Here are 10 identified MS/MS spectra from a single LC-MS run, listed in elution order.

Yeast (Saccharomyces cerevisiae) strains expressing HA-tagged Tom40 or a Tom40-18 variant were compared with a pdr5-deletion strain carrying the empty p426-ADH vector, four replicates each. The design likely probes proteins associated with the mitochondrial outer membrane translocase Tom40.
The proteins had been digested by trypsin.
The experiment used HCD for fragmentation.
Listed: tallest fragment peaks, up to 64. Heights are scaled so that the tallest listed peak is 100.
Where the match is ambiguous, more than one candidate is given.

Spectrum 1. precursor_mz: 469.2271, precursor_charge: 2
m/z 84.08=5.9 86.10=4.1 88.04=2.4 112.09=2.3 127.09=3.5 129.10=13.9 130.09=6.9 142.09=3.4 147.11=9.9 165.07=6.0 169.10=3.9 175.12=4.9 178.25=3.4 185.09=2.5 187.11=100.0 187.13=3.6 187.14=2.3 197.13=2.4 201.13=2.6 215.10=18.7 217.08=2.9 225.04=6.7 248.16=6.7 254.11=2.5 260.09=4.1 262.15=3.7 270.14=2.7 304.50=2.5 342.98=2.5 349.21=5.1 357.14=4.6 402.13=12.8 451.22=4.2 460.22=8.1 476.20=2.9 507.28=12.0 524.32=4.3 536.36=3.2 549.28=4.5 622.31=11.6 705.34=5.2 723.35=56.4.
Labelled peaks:
* 147.11 = y1+ +K
* 248.16 = y2+ +T
* 349.21 = y3+ +T
* 507.28 = y5+ +SA
* 622.31 = y6+ +D
* 723.35 = y7+ +T
* 215.10 = b2+ +DV
* 129.10 = y1-H2O+
* 130.09 = y1-NH3+
* 705.34 = y7-H2O+
* 88.04 = a1+
* 187.11 = a2+
* 460.22 = prec-H2O++
* 201.13 = VT internal
* 217.08 = TD internal
* 84.08 = imm(K-NH3)
Leading candidate: DVTDSATTK
Reliability: 0.99
Other possibilities: -
Calculated mass: 936.4400 Da
Precursor error: -0.4 ppm
Matched intensity: 72%
Measured neutral mass: 936.440 Da
Order not shown by the fragments: D1-V2, S5-A6

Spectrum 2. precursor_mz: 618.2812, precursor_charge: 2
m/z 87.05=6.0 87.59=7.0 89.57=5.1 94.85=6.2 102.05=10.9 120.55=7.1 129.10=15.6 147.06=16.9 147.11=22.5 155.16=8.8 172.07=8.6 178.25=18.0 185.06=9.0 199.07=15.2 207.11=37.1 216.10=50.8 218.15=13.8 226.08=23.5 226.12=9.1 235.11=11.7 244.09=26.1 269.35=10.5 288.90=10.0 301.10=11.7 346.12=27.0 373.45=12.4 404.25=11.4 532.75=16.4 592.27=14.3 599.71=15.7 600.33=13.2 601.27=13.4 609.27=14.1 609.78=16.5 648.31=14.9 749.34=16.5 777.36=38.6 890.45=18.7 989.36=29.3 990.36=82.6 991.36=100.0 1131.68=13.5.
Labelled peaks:
* 147.11 = y1+ +K
* 404.25 = y3+ +KE
* 648.31 = y5+ +ED
* 777.36 = y6+ +E
* 890.45 = y7+ +L
* 532.75 = y8++ +C[+71.0371]
* 172.07 = b2+ +GN
* 346.12 = b3+ +C[+71.0371]
* 129.10 = y1-H2O+
* 609.27 = prec-H2O++
* 87.05 = imm(N)
* 102.05 = imm(E)
* 609.78 = prec-H2O++ 13C
Leading candidate: GNC[+71.0371]LEEDKEK
Reliability: 0.90
Other possibilities: -
Measured neutral mass: 1234.548 Da

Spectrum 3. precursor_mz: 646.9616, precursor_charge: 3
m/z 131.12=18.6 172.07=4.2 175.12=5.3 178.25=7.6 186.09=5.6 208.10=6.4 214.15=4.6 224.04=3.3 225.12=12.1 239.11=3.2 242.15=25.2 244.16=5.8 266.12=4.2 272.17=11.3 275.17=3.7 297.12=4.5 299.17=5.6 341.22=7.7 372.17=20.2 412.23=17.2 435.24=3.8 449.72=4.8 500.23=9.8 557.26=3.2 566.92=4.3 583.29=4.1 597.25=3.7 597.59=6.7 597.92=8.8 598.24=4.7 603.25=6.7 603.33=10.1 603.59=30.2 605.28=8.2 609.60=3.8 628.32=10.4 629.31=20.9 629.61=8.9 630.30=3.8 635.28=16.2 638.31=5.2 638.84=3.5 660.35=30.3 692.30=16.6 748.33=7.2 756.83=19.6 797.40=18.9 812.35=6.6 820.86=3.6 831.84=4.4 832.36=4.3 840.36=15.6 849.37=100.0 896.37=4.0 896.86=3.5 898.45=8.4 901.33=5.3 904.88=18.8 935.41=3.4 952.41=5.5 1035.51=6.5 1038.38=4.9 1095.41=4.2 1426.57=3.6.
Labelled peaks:
* 175.12 = y1+ +R
* 272.17 = y2+ +P
* 435.24 = y3+ +Y
* 603.33 = y5+ +PA
* 660.35 = y6+ +G
* 797.40 = y7+ +H
* 898.45 = y8+ +T
* 449.72 = y8++
* 1035.51 = y9+ +H
* 605.28 = y10++ +C[+71.0371]
* 692.30 = y11++ +C[+71.0371]
* 756.83 = y12++ +E
* 820.86 = y13++ +Q
* 849.37 = y14++ +G
* 242.15 = b2+ +LQ
* 299.17 = b3+ +G
* 812.35 = y13-NH3++
* 840.36 = y14-H2O++
* 904.88 = y15-NH3++
* 225.12 = b2-NH3+
* 214.15 = a2+
* 186.09 = QG internal
* 239.11 = HT internal
Leading candidate: LQGQEC[+71.0371]C[+71.0371]HTHGPAYPR
Reliability: 0.90
Other possibilities: -
Measured neutral mass: 1937.863 Da

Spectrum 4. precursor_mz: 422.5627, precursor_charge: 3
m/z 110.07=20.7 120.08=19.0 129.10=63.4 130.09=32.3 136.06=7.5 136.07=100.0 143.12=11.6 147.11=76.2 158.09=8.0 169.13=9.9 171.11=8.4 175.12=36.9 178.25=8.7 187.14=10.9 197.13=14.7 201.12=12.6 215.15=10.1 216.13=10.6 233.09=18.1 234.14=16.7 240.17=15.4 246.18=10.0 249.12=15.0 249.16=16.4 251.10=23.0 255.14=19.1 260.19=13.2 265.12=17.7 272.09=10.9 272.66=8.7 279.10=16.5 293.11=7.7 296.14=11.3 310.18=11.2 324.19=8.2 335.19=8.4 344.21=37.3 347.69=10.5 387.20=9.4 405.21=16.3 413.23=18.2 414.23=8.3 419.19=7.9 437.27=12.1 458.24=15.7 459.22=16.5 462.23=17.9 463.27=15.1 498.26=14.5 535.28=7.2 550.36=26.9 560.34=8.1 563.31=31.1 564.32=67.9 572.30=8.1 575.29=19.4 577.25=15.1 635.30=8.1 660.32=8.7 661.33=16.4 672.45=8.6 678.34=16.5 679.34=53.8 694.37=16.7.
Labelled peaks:
* 147.11 = y1+ +K
* 234.14 = y2+ +S
* 335.19 = y3+ +T
* 498.26 = y4+ +Y
* 694.37 = y6+ +PV
* 347.69 = y6++
* 216.13 = b2+ +SK
* 459.22 = b4+ +QD
* 572.30 = b5+ +I
* 129.10 = y1-H2O+
* 130.09 = y1-NH3+
* 136.07 = imm(Y)
Leading candidate: SKQDIPVYTSK
Reliability: 0.99
Other possibilities: -
Calculated mass: 1264.6663 Da
Precursor error: -0.0 ppm
Matched intensity: 31%
Measured neutral mass: 1264.666 Da
Order not shown by the fragments: S1-K2, Q3-D4, P6-V7

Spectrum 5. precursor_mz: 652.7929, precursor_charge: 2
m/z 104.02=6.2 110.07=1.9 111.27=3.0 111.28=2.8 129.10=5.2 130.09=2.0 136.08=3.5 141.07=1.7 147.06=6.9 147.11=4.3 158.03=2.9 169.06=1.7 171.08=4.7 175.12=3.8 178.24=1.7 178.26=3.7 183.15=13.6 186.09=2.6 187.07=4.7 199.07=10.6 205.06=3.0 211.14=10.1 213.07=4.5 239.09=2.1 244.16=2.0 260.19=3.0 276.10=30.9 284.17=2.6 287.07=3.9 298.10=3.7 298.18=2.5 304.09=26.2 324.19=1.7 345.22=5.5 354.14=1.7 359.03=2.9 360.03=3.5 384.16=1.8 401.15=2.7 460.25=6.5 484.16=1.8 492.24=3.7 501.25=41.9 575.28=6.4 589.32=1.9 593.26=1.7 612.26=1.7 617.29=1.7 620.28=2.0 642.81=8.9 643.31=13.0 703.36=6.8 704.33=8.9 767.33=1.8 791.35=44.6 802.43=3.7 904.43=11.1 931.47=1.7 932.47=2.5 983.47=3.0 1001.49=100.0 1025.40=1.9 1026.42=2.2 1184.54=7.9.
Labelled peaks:
* 175.12 = y1+ +R
* 345.22 = y3+ +VA
* 460.25 = y4+ +D
* 575.28 = y5+ +D
* 791.35 = y7+ +SE
* 904.43 = y8+ +L
* 1001.49 = y9+ +P
* 501.25 = y9++
* 304.09 = b2+ +C[+71.0371]E
* 401.15 = b3+ +P
* 983.47 = y9-H2O+
* 492.24 = y9-H2O++
* 147.06 = a1+
* 276.10 = a2+
* 183.15 = PL-CO internal
* 211.14 = PL internal
* 298.18 = PLS internal
Leading candidate: C[+71.0371]EPLSEDDVAR
Reliability: 0.90
Other possibilities: -
Measured neutral mass: 1303.571 Da

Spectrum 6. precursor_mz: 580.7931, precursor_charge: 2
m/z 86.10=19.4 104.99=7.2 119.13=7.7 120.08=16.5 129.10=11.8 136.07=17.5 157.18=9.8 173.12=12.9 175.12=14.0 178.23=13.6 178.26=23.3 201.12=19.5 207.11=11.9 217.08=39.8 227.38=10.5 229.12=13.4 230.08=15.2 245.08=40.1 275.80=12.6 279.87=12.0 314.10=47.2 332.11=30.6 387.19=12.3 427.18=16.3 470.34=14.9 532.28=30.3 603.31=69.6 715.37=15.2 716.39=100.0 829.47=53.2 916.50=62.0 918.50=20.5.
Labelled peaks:
* 175.12 = y1+ +R
* 603.31 = y5+
* 716.39 = y6+ +L
* 829.47 = y7+ +L
* 916.50 = y8+ +S
* 245.08 = b2+ +DE
* 332.11 = b3+ +S
* 314.10 = b3-H2O+
* 427.18 = b4-H2O+
* 217.08 = a2+
* 201.12 = SL internal
* 86.10 = imm(L/I)
Leading candidate: DESLLADELR
Reliability: 0.99
Other possibilities: -
Calculated mass: 1159.5721 Da
Precursor error: -0.4 ppm
Matched intensity: 64%
Measured neutral mass: 1159.572 Da
Order not shown by the fragments: D1-E2, A6-L9

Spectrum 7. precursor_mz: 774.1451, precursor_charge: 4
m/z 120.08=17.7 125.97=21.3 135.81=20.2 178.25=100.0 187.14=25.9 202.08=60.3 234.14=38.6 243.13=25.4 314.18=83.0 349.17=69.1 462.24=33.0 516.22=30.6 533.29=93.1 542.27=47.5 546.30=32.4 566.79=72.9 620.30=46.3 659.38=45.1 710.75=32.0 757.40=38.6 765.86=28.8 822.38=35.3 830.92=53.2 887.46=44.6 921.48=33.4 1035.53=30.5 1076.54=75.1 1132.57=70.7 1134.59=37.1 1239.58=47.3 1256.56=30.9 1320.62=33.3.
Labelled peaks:
* 546.30 = y4+
* 659.38 = y5+ +L
* 921.48 = y7+ +DF
* 1035.53 = y8+ +N
* 1132.57 = y9+ +P
* 566.79 = y9++
* 202.08 = b2+ +SN
* 1256.56 = b11+
* 830.92 = b15++
* 887.46 = b16++ +L
* 765.86 = b14-NH3++
* 120.08 = imm(F)
Leading candidate: SNMTSTNQHVRPPPILTSPNDFLNWVK
Reliability: 0.90
Other possibilities: -
Calculated mass: 3092.5502 Da
Precursor error: +0.4 ppm
Matched intensity: 36%
Measured neutral mass: 3092.551 Da
Order not shown by the fragments: S1-N2, M3-R11, P12-I15, T17-S18, D21-F22, N24-K27

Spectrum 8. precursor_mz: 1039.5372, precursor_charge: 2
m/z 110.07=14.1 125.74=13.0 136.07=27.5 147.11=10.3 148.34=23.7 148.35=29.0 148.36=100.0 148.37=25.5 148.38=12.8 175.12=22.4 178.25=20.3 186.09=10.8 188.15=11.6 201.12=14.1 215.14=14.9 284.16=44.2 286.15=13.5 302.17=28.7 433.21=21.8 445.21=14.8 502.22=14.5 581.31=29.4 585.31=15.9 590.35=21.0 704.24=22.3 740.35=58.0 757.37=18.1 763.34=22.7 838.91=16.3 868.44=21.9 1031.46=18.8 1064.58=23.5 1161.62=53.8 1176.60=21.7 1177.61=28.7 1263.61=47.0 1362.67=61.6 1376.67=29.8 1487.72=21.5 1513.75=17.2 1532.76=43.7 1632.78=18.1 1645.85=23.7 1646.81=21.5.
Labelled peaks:
* 147.11 = y1+ +K
* 590.35 = y5+
* 1176.60 = y10+
* 1362.67 = y12+ +GE
* 1532.76 = y14+ +GL
* 1645.85 = y15+ +L
* 302.17 = b3+ +TSI
* 433.21 = b4+ +M
* 284.16 = b3-H2O+
* 585.31 = b6-H2O+
Leading candidate: TSIMLGLGETDEQITQTLK
Reliability: 0.90
Other possibilities: -
Calculated mass: 2077.0613 Da
Precursor error: -0.7 ppm
Matched intensity: 26%
Measured neutral mass: 2077.060 Da
Order not shown by the fragments: T1-I3, G6-L7, G8-E9, T10-I14, T15-L18

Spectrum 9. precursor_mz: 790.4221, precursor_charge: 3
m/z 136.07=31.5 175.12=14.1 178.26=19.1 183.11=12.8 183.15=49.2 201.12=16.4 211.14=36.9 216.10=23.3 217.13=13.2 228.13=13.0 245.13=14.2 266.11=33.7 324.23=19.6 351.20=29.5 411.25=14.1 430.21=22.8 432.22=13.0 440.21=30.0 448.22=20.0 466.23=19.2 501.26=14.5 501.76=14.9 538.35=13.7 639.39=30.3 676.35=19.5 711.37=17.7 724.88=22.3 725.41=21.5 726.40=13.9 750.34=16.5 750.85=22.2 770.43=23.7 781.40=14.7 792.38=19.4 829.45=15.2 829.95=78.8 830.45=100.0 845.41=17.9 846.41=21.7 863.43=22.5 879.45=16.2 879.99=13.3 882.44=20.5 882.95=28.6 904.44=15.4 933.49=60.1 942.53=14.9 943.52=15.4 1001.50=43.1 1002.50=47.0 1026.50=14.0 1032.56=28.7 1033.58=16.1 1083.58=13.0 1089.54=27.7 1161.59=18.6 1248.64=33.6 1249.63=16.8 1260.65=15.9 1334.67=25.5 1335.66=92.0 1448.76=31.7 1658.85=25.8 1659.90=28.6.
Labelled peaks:
* 175.12 = y1+ +R
* 538.35 = y4+ +HII
* 639.39 = y5+ +T
* 770.43 = y6+ +M
* 933.49 = y7+ +Y
* 1032.56 = y8+ +V
* 1161.59 = y9+ +E
* 1248.64 = y10+ +S
* 1335.66 = y11+ +S
* 1448.76 = y12+ +L
* 724.88 = y12++
* 829.95 = y14++ +PI
* 943.52 = y16++ +QV
* 711.37 = b7+
* 1083.58 = y19-NH3++
* 266.11 = b3-H2O+
* 466.23 = b5-H2O+
* 1089.54 = b20-NH3++
* 324.23 = PIL internal
* 136.07 = imm(Y)
* 830.45 = y14++ 13C
Leading candidate: EGPLSQVPILSSEVYMTHIIR
Reliability: 0.99
Other possibilities: -
Calculated mass: 2368.2461 Da
Precursor error: -0.7 ppm
Matched intensity: 45%
Measured neutral mass: 2368.244 Da
Order not shown by the fragments: E1-S5, Q6-V7, P8-I9, H18-I20

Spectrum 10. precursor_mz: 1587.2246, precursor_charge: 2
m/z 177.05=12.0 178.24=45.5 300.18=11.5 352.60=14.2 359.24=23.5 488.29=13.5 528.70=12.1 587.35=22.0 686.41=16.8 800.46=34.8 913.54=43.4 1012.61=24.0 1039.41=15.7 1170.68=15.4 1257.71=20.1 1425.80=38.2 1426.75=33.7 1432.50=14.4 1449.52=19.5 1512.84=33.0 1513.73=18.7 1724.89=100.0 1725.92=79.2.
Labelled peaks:
* 359.24 = y3+ +ALR
* 488.29 = y4+ +E
* 587.35 = y5+ +V
* 686.41 = y6+ +V
* 800.46 = y7+ +N
* 913.54 = y8+ +L
* 1012.61 = y9+ +V
* 1170.68 = y11+ +SA
* 1257.71 = y12+ +S
* 1425.80 = y14+ +PA
* 1512.84 = y15+ +S
* 1724.89 = y17+ +PD
* 1449.52 = b12+
* 1432.50 = b12-NH3+
Leading candidate: SC[+71.0371]DM[+15.9949]GESFLDNYPDSPASSAVLNVVEALR
Reliability: 0.90
Other possibilities: -
Measured neutral mass: 3172.435 Da